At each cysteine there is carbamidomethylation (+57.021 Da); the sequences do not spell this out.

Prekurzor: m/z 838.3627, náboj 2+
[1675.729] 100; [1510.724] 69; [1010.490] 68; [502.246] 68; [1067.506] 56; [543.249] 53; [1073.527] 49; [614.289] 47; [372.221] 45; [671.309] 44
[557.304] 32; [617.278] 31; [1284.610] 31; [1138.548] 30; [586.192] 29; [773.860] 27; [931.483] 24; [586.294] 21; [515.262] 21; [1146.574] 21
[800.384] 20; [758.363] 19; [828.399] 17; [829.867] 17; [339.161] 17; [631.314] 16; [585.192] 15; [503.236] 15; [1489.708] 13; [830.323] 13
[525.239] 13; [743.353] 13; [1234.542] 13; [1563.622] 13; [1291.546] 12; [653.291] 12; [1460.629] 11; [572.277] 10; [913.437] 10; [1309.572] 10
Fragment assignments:
502.25,y4
585.19,b5-H2O
617.28,y10++
758.36,y6
829.87,p-NH3++
1073.53,y9
Proposed peptide: EPSECPFAQQPEEK 90%
Molecular formula: C71H106N18O27S
Matched intensity: 17%
Cleavages seen: 4 of 13
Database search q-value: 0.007
Precursor neutral mass: 1674.711 Da

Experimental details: organism=Mus musculus. Protein digestion was performed with trypsin. Instrument for these spectra: timsTOF Pro. Fragment m/z values are singly charged equivalents where a charge could be assigned, and as recorded otherwise.